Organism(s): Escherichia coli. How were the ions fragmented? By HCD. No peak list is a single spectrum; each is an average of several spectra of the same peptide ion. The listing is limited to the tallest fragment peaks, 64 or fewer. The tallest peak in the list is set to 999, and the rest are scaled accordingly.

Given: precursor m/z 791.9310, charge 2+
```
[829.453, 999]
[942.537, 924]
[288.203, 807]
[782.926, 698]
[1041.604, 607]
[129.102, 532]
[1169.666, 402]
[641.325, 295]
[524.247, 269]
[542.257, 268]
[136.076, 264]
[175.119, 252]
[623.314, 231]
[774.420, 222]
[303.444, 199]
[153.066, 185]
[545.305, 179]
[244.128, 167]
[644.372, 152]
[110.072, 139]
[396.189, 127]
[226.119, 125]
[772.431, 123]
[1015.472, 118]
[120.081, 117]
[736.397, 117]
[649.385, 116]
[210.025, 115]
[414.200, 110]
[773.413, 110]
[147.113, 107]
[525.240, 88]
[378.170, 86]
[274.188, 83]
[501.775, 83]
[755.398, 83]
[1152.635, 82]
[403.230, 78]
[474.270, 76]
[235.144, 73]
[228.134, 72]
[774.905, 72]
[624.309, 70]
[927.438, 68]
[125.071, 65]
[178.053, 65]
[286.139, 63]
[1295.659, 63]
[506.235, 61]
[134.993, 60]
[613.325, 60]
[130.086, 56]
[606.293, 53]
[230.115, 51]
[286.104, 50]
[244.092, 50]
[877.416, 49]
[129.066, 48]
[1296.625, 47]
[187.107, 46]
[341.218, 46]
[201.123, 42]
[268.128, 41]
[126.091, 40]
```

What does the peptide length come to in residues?
A total of 15 residues.

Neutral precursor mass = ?
1581.847 Da = 2 × (m/z − 1.00728).

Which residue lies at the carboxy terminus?
R = arginine.

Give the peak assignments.
  175.119 y1 +R
  288.203 y2 +L
  403.230 y3 +D
  474.270 y4 +A
  545.305 y5 +A
  644.372 y6 +V
  772.431 y7 +Q
  829.453 y8 +G
  942.537 y9 +I
  1041.604 y10 +V
  1169.666 y11 +Q
  649.385 y12++ +K
  286.104 b3 +(ac)-GAD
  414.200 b4 +K
  542.257 b5 +Q
  641.325 b6 +V
  1295.659 b13
  755.398 y7-NH3
  1152.635 y11-NH3
  153.066 b2-H2O
  396.189 b4-H2O
  524.247 b5-H2O
  623.314 b6-H2O
  736.397 b7-H2O
  613.325 a6
  782.926 precursor-H2O++
  228.134 QV internal
  244.128 DK internal
  341.218 QVI internal
  624.309 b6-H2O 13C

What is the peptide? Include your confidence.
(ac)-GADKQVIGQVAADLR (confidence 0.90) / GADK(ac)QVIGQVAADLR (confidence 0.10)

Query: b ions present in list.
b3, b4, b5, b6 and b13.